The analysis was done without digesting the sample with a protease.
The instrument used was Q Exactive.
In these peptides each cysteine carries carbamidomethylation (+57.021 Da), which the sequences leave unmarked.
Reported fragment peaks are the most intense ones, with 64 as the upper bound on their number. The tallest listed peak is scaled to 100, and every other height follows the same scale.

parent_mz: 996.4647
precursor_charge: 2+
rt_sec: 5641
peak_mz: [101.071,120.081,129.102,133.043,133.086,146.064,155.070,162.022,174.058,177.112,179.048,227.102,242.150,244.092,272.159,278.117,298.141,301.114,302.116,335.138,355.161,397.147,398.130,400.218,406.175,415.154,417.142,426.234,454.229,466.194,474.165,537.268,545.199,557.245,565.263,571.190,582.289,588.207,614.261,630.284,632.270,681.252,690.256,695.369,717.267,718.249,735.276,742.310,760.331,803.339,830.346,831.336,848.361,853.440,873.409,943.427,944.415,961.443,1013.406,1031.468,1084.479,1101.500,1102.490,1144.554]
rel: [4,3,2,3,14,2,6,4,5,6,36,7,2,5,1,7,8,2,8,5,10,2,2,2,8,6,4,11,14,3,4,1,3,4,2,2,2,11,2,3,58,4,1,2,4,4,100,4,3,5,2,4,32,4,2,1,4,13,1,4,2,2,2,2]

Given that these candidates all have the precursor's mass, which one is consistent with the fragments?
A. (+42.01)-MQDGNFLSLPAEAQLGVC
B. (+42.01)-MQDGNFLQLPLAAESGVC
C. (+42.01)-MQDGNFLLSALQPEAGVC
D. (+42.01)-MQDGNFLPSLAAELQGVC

The answer is C.

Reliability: almost certain
Labelled peaks: immonium Q = 101.071, immonium F = 120.081, immonium C(cam) = 133.043, a1 = 146.064, b1 = 174.058, y1 = 179.048, int PE = 227.102, int LQ = 242.150, int QD = 244.092, int LSA = 272.159, y2 = 278.117, int PEA = 298.141, int QDG = 301.114, b2 = 302.116, y3 = 335.138, int QPE = 355.161, int SALQ = 400.218, y4 = 406.175, int QDGN = 415.154, b3 = 417.142, int PEAGV = 454.229, b4 = 474.165, b5 = 588.207, y6-H2O = 614.261, y6 = 632.270, b6-H2O = 717.267, b6-NH3 = 718.249, b6 = 735.276, y7-H2O = 742.310, y7 = 760.331, b7-H2O = 830.346, b7-NH3 = 831.336, b7 = 848.361, y8 = 873.409, b8-H2O = 943.427, b8-NH3 = 944.415, b8 = 961.443, b10-H2O = 1101.500, b10-NH3 = 1102.490, y11 = 1144.554